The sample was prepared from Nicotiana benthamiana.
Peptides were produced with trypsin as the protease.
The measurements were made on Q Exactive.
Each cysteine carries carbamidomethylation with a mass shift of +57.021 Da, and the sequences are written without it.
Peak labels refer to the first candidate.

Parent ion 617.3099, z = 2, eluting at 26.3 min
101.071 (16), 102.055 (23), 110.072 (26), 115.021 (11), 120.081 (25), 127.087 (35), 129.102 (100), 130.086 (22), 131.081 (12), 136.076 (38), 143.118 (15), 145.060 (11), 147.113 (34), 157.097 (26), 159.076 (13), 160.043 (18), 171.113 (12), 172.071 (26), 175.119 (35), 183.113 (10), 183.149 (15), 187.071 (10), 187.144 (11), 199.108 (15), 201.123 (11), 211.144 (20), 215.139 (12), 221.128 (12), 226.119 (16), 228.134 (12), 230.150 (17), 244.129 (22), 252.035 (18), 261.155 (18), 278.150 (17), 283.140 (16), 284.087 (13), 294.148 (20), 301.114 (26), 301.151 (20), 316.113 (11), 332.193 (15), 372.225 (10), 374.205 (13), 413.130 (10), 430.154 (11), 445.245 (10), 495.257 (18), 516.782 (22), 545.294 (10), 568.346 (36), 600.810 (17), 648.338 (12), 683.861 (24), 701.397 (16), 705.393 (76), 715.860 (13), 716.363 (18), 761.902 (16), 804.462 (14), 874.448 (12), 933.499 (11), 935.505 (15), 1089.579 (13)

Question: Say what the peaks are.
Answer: y1 at 147.11, y2 at 261.16, y3 at 332.19, y4 at 495.26, y6 at 705.39, y7 at 804.46, y8 at 933.50, b2 at 172.07, b3 at 301.11, b4 at 430.15, y1-H2O at 129.10, y1-NH3 at 130.09, y2-NH3 at 244.13, b3-NH3 at 284.09, b4-NH3 at 413.13, internal GEE at 316.11, internal PLY at 374.21, internal PLYA at 445.25, Imm-E at 102.06, Imm-Y at 136.08

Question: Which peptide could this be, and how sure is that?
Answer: NGEEVPLYANK
Match confidence: secure

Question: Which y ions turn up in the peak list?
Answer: y1, y2, y3, y4, y6, y7 and y8.

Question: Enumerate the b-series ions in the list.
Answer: b2, b3 and b4.